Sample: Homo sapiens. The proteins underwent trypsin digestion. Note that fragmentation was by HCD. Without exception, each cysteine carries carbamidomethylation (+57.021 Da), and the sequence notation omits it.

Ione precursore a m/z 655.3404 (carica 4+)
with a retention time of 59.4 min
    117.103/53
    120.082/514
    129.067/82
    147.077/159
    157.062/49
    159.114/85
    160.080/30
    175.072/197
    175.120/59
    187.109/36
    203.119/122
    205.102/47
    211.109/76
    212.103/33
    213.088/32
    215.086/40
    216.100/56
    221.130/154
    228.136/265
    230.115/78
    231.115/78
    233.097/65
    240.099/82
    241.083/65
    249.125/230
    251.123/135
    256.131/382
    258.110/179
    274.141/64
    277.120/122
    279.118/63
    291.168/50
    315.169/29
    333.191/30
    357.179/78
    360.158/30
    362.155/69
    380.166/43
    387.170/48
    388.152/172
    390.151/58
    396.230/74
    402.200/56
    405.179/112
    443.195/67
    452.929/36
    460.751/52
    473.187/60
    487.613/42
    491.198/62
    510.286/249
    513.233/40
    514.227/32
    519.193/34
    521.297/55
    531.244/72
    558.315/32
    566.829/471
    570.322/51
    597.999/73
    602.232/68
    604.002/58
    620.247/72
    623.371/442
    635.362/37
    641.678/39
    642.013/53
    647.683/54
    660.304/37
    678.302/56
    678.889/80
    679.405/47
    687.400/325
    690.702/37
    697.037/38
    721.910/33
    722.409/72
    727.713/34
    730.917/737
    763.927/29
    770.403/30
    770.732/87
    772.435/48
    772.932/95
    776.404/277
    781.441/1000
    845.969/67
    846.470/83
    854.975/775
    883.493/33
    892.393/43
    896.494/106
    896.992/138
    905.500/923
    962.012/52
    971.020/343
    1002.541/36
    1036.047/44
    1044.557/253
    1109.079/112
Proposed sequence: SSVQEFMTFTSQLIVERSSKGTR
Conf.: very high
Mods: none; Precursor mass error: +5.9 ppm; Source protein: Synaptobrevin homolog YKT6 (YKT6, O15498); Residues: 34-56; Taxon: Homo sapiens; Neutral mass: 2617.332 Da; Stretches of unproven order: R17-K20, G21-T22
Interpreted peaks:
120.082 imm(F)
147.077 a(2)
157.062 b(2)-H2O
159.114 internal SV-CO
175.072 b(2)
175.120 y(1)
187.109 internal SV
205.102 internal MT-CO
215.086 internal MT-H2O
216.100 internal SQ
221.130 internal TF-CO
228.136 internal VQ
230.115 internal QE-CO
231.115 internal TF-H2O
233.097 internal MT
240.099 internal QE-H2O
249.125 internal TF
251.123 internal FM-CO
256.131 b(3)-H2O
258.110 internal QE
274.141 b(3)
277.120 internal EF
279.118 internal FM
315.169 internal SVQ
333.191 y(3)
357.179 internal VQE
362.155 internal FMT-H2O
380.166 internal FMT
387.170 internal QEF-H2O
396.230 y(7)(2+)
402.200 b(4)
405.179 internal QEF
460.751 y(8)(2+)
487.613 y(13)(3+)
510.286 y(9)(2+)
513.233 b(5)-H2O
521.297 y(14)(3+)
531.244 b(5)
558.315 y(10)-NH3(2+)
566.829 y(10)(2+)
570.322 y(15)(3+)
604.002 y(16)(3+)
623.371 y(11)(2+)
647.683 y(17)(3+)
660.304 b(6)-H2O
678.889 y(12)-NH3(2+)
687.400 y(12)(2+)
721.910 y(13)-H2O(2+)
722.409 y(13)-NH3(2+)
730.917 y(13)(2+)
772.435 y(14)-H2O(2+)
772.932 y(14)-NH3(2+)
781.441 y(14)(2+)
845.969 y(15)-H2O(2+)
846.470 y(15)-NH3(2+)
854.975 y(15)(2+)
892.393 b(8)-H2O
896.494 y(16)-H2O(2+)
896.992 y(16)-NH3(2+)
905.500 y(16)(2+)
962.012 y(17)-H2O(2+)
971.020 y(17)(2+)
1002.541 y(9)-NH3
1036.047 y(18)-NH3(2+)
1044.557 y(18)(2+)
1109.079 y(19)(2+)